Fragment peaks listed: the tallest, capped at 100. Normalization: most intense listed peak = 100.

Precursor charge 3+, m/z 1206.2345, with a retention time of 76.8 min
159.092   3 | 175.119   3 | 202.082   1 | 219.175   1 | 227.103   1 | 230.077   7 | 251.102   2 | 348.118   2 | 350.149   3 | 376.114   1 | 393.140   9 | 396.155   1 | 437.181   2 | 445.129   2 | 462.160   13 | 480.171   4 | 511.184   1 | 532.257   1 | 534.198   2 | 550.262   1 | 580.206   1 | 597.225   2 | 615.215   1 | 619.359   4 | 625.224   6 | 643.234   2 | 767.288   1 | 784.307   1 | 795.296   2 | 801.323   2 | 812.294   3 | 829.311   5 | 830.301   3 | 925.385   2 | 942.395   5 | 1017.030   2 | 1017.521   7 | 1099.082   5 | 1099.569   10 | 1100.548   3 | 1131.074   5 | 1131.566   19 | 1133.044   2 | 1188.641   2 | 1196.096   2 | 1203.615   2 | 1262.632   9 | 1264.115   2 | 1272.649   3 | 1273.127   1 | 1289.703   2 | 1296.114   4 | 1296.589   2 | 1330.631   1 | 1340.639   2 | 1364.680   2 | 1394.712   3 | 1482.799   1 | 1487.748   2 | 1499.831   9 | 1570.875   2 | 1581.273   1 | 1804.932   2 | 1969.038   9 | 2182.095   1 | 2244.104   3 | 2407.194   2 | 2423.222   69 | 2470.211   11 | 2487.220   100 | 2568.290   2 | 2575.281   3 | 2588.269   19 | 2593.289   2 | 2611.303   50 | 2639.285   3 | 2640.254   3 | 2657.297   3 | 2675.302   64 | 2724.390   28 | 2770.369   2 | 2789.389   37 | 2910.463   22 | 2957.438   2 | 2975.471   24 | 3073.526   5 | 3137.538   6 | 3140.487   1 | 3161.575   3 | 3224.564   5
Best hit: NDYSYWLSTPEPMPMSM(+15.99)APITGENIRPFISR [favoured, 70%]; else NDYSYWLSTPEPMPM(+15.99)SMAPITGENIRPFISR [outside chance, 25%]
Protein match: Collagen alpha-1(IV) chain (COL4A1, P02462)
Protein's organism: Homo sapiens
Ion assignments under the best match: immonium W (159.092); y1 (175.119); a2 (202.082); internal PE (227.103); b2 (230.077); internal YS (251.102); internal YW (350.149); b3-NH3 (376.114); b3 (393.140); internal SYW (437.181); b4-H2O (462.160); b4 (480.171); y5 (619.359); b5-H2O (625.224); b5 (643.234); a6 (801.323); b6-NH3 (812.294); b6 (829.311); b7-NH3 (925.385); b7 (942.395); y18^2+ (1017.030); y20^2+ (1131.074); y10 (1188.641); y11-NH3 (1272.649); y11 (1289.703); y25^2+ (1394.712); y13-NH3 (1482.799); y26^2+ (1487.748); y13 (1499.831); y14 (1570.875); y16 (1804.932); y18-CH4SO (1969.038); y20-NH3 (2244.104); y22-CH4SO (2423.222); y22-NH3 (2470.211); y22 (2487.220); y23 (2588.269); y24-CH4SO (2611.303); y24-H2O (2657.297); y24 (2675.302); y25-CH4SO (2724.390); y25-H2O (2770.369); y26-CH4SO (2910.463); y26-NH3 (2957.438); y27-CH4SO (3073.526); y27 (3137.538); y28 (3224.564)

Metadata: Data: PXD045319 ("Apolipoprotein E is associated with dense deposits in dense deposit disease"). This sample is of Homo sapiens origin. Conditions of this sample: material: laser-microdissected glomeruli (FFPE kidney biopsy); clinical group: C3 glomerulonephritis. Digestion enzyme: trypsin.